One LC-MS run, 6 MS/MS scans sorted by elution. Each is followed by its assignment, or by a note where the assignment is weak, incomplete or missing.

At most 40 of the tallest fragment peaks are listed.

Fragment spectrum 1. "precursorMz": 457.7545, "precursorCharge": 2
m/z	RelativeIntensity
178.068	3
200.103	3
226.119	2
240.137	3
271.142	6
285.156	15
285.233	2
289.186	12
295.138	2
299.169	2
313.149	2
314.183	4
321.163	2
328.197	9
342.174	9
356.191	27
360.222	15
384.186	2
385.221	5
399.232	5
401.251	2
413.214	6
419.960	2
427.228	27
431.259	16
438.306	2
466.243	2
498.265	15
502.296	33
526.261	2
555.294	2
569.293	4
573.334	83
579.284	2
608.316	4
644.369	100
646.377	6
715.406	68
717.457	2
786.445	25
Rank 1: GAAAAAAAAAAK
Probability: 0.99
Backbone bonds with an ion: 8 of 11
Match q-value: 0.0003
Order not fixed by the main ion series: G1-A2, A10-K12
Identified fragments:
  200.103 b3
  271.142 b4
  285.156 AAAA internal
  289.186 y3
  314.183 a5
  342.174 b5
  360.222 y4
  385.221 a6
  413.214 b6
  431.259 y5
  466.243 b7-H2O
  502.296 y6
  573.334 y7
  608.316 b9-H2O
  644.369 y8
  715.406 y9
  786.445 y10

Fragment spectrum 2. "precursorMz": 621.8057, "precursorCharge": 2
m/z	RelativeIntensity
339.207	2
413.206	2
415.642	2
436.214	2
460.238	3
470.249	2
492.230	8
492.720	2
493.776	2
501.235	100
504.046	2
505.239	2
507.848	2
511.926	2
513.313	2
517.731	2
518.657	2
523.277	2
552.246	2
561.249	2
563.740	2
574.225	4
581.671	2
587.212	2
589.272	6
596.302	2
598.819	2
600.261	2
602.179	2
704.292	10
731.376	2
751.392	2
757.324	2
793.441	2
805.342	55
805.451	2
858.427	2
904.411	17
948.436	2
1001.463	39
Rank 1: AGIPVTDENGNR
Probability: 0.90
Backbone bonds with an ion: 5 of 11
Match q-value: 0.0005
Order not fixed by the main ion series: A1-I3, E8-R12
Identified fragments:
  413.206 PVTD internal
  492.230 y9-H2O++
  492.720 y9-NH3++
  501.235 y9++
  589.272 y5
  704.292 y6
  805.342 y7
  904.411 y8
  1001.463 y9

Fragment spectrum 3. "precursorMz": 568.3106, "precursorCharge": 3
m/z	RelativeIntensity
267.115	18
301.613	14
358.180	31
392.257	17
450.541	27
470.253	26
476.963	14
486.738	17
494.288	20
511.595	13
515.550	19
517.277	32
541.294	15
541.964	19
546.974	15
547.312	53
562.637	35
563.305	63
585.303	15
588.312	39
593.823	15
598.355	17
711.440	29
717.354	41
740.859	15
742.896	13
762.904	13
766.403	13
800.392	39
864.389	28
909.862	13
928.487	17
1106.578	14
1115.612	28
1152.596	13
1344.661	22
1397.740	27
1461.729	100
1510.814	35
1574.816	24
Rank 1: KLVEQLKM[+15.9949]EANIDR
Probability: 0.99
Backbone bonds with an ion: 8 of 13
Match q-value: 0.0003
Order not fixed by the main ion series: V3-Q5, N11-R14
Identified fragments:
  517.277 y4
  546.974 prec-CH4SO+++
  562.637 prec-NH3+++
  588.312 y5
  593.823 b10++
  598.355 b5
  711.440 b6
  717.354 y6
  800.392 y7-CH4SO
  864.389 y7
  928.487 y8-CH4SO
  1115.612 b9
  1344.661 y11-H2O
  1397.740 y12-CH4SO
  1461.729 y12
  1510.814 y13-CH4SO
  1574.816 y13

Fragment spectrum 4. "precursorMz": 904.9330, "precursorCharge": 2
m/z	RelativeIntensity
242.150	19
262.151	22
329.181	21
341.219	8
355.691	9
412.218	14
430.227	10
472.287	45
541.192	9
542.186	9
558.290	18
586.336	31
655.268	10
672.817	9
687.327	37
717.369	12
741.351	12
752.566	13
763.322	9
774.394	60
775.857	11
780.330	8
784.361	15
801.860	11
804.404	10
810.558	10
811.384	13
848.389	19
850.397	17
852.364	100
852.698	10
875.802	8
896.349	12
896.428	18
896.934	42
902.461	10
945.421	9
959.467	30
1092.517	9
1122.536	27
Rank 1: LQSTQEYGQGMNPISR
Probability: 0.99
Backbone bonds with an ion: 13 of 15
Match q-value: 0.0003
Order not fixed by the main ion series: P13-I14, S15-R16
Identified fragments:
  242.150 b2
  262.151 y2
  329.181 b3
  412.218 b4-H2O
  430.227 b4
  472.287 y4
  558.290 b5
  586.336 y5
  687.327 b6
  717.369 y6
  774.394 y7
  775.857 y14-NH3++
  784.361 y14++
  848.389 y15++
  850.397 b7
  896.428 prec-NH3++
  902.461 y8
  959.467 y9
  1092.517 b10
  1122.536 y10

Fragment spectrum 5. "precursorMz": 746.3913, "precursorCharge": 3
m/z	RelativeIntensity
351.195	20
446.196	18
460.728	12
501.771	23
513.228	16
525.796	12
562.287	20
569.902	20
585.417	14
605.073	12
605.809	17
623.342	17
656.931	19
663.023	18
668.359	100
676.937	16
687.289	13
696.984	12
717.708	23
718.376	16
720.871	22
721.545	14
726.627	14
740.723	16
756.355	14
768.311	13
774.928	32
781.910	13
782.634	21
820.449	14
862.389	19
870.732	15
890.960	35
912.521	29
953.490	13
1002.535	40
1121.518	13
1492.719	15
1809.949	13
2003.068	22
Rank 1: SFPKDDSSKPVHLTAFLGYK
Probability: 0.60
Identified fragments:
  623.342 y11++
  668.359 y18+++
  740.723 prec-NH3+++
  912.521 y8
  953.490 y17++
  2003.068 y18

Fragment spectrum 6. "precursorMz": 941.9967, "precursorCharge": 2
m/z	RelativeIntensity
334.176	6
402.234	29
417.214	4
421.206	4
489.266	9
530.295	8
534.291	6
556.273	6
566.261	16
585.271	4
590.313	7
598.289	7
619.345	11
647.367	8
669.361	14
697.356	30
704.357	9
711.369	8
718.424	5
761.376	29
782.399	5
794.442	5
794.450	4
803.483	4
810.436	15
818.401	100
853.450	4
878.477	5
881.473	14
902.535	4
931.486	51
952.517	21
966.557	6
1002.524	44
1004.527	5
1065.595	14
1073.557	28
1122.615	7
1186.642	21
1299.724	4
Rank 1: YVASYLLAALGGNTSPSAK
Probability: 0.99
Backbone bonds with an ion: 13 of 18
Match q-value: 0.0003
Order not fixed by the main ion series: Y1-A3, P16-K19
Identified fragments:
  334.176 b3
  402.234 y4
  421.206 b4
  489.266 y5
  566.261 b5-H2O
  590.313 y6
  669.361 a6
  697.356 b6
  704.357 y7
  761.376 y8
  810.436 b7
  818.401 y9
  881.473 b8
  931.486 y10
  952.517 b9
  1002.524 y11
  1065.595 b10
  1073.557 y12
  1122.615 b11
  1186.642 y13
  1299.724 y14

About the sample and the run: The biological material was derived from Sus scrofa domesticus. The study characterises the African swine fever virus protein pI73R in wild boar lung cells. Cells overexpressing pI73R-GFP or GFP alone were compared by whole-proteome analysis, and GFP-trap affinity purification was used to map pI73R interactors in mock-infected and ASFV-infected cells. Enzymatic digestion was performed using trypsin. Mass spectrometer used: timsTOF Pro.